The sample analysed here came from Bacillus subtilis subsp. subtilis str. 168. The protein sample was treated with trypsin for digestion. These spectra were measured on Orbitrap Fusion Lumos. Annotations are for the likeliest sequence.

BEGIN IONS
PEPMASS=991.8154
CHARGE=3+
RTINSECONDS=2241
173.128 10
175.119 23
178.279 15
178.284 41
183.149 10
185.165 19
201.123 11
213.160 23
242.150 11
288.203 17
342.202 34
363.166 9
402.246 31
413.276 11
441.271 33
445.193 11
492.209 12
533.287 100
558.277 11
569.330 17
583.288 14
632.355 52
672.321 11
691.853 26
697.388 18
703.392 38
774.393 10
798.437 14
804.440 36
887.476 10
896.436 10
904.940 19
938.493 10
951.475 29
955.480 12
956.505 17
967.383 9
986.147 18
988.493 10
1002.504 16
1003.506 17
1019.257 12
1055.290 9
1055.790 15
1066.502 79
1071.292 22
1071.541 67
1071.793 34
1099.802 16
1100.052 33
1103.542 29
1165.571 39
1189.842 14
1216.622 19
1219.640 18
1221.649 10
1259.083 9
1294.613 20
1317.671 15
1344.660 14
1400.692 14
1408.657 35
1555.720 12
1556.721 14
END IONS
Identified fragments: y1 +R 175.119, y2 +L 288.203, y3 +N 402.246, y4 +M 533.287, y5 +V 632.355, y6 +A 703.392, y7 +T 804.440, y8 +M(+15.99) 951.475, y9 +D 1066.502, y10 +V 1165.571, y10^2+ 583.288, y11 +E 1294.613, y12 +N 1408.657, y13 +F 1555.720, b2 +LV 213.160, b3 +E 342.202, b4 +V 441.271, b5 +Q 569.330, b6 +Q 697.388, b7 +T 798.437, b9 +SA 956.505, b10 +M(+15.99) 1103.542, b11 +L 1216.622, b12 +T 1317.671, y8-CH4SO 887.476, y9-CH4SO 1002.504, y12-CH4SO 1344.660, b9-H2O 938.493, a2 185.165, a4 413.276, prec-NH3^3+ 986.147, int. TFN 363.166, int. TFNE 492.209, y9-CH4SO isotope 1003.506, y13 isotope 1556.721
Assignment: LVEVQQTSAM(+15.99)LTTFNEVDM(+15.99)TAVMNLR (firm)
Explained intensity: 64%
Protein match: Dihydrolipoyllysine-residue succinyltransferase component of 2-oxoglutarate dehydrogenase complex (odhB, P16263)
Position in protein: 203-228
Taxon: Bacillus subtilis
Precursor neutral mass: 2972.424 Da
Residues the ladder does not order: L1-V2, S8-A9